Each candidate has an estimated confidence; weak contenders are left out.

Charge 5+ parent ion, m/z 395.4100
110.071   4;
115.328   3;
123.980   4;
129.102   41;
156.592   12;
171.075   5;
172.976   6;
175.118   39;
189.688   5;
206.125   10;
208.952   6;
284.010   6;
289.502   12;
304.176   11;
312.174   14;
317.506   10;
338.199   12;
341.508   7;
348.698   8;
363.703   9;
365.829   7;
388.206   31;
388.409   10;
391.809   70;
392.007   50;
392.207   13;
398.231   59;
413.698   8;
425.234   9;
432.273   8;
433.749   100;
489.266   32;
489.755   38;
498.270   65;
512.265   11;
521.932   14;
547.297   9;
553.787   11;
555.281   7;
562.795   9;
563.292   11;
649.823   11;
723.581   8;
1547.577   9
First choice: RFKDKSSEEAVREVHR
Assignment confidence: very strong
Formula: C83H137N29O27; From protein: Tubulin polymerization-promoting protein (TPPP, O94811); Species: Homo sapiens; Precursor neutral mass: 1972.014 Da; Residues the ladder does not order: R1-F2, R12-E13
Ion assignments: 175.12 y1, 312.17 y2, 156.59 y2(2+), 206.13 y3(2+), 348.70 y5(2+), 398.23 y6(2+), 433.75 y7(2+), 289.50 y7(3+), 498.27 y8(2+), 562.80 y9(2+), 649.82 y11(2+), 304.18 b2, 432.27 b3, 547.30 b4, 338.20 b5(2+), 425.23 b7(2+), 489.76 b8(2+), 489.27 y8-18(2+), 553.79 y9-18(2+), 391.81 precursor-18(5+), 392.01 precursor-17(5+), 110.07 imm(H), 392.21 precursor-17(5+) 13C, 563.29 y9(2+) 13C

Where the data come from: Sample source (organism): Homo sapiens. Protein digestion was performed with trypsin. Precursors were fragmented using HCD.